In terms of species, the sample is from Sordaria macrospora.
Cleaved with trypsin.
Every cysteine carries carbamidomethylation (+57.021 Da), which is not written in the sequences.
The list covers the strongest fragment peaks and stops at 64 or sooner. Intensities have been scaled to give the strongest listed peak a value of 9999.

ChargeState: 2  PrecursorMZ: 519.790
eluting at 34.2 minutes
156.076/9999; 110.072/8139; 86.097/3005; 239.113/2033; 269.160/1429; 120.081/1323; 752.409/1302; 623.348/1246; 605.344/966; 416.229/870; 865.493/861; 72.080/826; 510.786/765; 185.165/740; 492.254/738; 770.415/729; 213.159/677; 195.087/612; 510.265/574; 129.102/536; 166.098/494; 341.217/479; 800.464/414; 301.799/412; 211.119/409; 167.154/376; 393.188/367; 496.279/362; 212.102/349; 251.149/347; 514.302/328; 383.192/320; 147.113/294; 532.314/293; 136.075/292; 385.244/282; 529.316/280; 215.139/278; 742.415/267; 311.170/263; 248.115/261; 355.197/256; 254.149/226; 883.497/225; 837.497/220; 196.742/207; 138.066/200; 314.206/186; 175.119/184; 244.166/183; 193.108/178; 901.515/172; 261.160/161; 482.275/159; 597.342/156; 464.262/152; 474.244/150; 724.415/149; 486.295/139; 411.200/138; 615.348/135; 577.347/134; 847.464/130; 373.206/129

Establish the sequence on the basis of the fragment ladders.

Precursor m/z 519.790, charge 2+, neutral mass 1037.565 Da.

For the y series, read from the C-terminus and start from water plus a proton (19.018):
y1 156.076: +137.058 = H
y2 269.160: +113.084 = L/I
y3 416.229: +147.069 = F
y4 529.316: +113.087 = L/I
y ion 800.464: +271.148 = a gap that could be D + R
y ion 901.515: +101.051 = T
What is left from the last y ion to MH+: 137.06 = H

Here is the b series, read from the N-terminus and starting from a proton (1.007):
b2 239.113: +238.106 = a gap that could be H + T
b4 411.200: +172.087 = a gap that could be A + T
b5 510.265: +99.065 = V
b6 623.348: +113.083 = L/I
b7 770.415: +147.067 = F
b8 883.497: +113.082 = L/I
Interval from the last b ion to the full peptide (MH+ less H2O): 137.07 = H

Combined: HT[172.087 Da]VLFLH. These steps give only the mass of each gap. Any L could be I.

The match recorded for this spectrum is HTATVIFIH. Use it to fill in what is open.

AT weighs 172.085, for the gap of 172.087.
Whole peptide: calculated 1037.566 Da, measured 1037.565.

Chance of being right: 99%
Fragment matches:
156.076	y1
269.160	y2
416.229	y3
529.316	y4
800.464	y7
901.515	y8
239.113	b2
411.200	b4
510.265	b5
623.348	b6
770.415	b7
883.497	b8
138.066	y1-H2O
251.149	y2-H2O
393.188	b4-H2O
492.254	b5-H2O
605.344	b6-H2O
752.409	b7-H2O
865.493	b8-H2O
211.119	a2
510.786	precursor-H2O++
185.165	internal VI-CO
213.159	internal VI
261.160	internal IF
314.206	internal TVI
373.206	internal TATV
385.244	internal ATVI
72.080	immonium V
86.097	immonium L/I
110.072	immonium H
120.081	immonium F